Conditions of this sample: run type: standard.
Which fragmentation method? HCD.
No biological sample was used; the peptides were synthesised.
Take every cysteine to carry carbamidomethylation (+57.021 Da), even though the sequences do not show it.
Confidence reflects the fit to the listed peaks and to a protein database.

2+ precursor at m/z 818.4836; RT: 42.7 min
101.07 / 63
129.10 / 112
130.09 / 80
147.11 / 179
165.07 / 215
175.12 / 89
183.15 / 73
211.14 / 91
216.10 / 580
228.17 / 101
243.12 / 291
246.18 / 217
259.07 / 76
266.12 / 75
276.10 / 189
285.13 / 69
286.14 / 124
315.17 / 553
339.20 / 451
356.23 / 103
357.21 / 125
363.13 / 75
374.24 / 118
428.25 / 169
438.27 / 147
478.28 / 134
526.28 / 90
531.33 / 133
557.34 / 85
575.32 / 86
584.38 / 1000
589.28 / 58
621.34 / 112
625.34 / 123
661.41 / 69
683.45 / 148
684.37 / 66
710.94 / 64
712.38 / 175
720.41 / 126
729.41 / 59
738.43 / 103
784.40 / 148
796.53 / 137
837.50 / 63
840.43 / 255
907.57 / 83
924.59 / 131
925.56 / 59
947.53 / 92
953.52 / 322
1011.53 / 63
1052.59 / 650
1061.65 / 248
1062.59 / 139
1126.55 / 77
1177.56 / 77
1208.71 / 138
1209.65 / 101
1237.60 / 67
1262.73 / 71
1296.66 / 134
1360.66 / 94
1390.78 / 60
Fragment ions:
| m/z | ion |
|---|---|
| 147.11 | y1 |
| 246.18 | y2 |
| 374.24 | y3 |
| 584.38 | y5 |
| 683.45 | y6 |
| 796.53 | y7 |
| 924.59 | y8 |
| 1061.65 | y9 |
| 531.33 | y9^2 |
| 1208.71 | y10 |
| 661.41 | y11^2 |
| 710.94 | y12^2 |
| 216.10 | b2 |
| 315.17 | b3 |
| 428.25 | b4 |
| 575.32 | b5 |
| 712.38 | b6 |
| 840.43 | b7 |
| 953.52 | b8 |
| 1052.59 | b9 |
| 1262.73 | b11 |
| 1390.78 | b12 |
| 129.10 | y1-18 |
| 130.09 | y1-17 |
| 228.17 | y2-18 |
| 356.23 | y3-18 |
| 357.21 | y3-17 |
| 907.57 | y8-17 |
| 183.15 | int PL-28 |
| 211.14 | int PL |
| 266.12 | int HQ |
| 285.13 | int FH |
| 339.20 | int PLQ |
| 438.27 | int QLVP |
| 478.28 | int HQLV |
| 526.28 | int LFHQ |
| 101.07 | Imm-Q |
Possible identities: {"SQVLFHQLVPLQVK": "99%"}
Calculated mass: 1634.9508 Da | Precursor error: +1.1 ppm | Intensity explained: 72% | Bonds covered: 11 of 13 | Residues whose order the peaks leave open: S1-Q2, P10-L11